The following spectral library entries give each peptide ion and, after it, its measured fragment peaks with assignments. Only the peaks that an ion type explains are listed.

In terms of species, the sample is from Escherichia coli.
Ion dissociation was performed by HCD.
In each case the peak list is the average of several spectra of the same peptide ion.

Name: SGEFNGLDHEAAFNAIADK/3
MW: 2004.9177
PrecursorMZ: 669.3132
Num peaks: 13
120.081 100 Imm-F
129.103 41 y1-H2O
130.087 67 y1-NH3
145.061 46 b2
147.113 48 y1
262.140 25 y2
274.103 32 b3
333.180 40 y3
334.178 19 y3 iso1
446.261 12 y4
631.340 12 y6
736.365 17 y14²⁺
920.487 22 y9
Confidence: 0.99

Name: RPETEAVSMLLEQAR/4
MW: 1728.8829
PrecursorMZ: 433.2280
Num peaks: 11
175.119 26 y1
254.161 20 b2
374.215 21 y3
466.240 11 b4-H2O
503.258 38 y4
613.293 22 b5
616.342 27 y5
656.340 100 a6
684.331 15 b6
729.424 13 y6
852.422 12 b8-H2O
Confidence: 0.99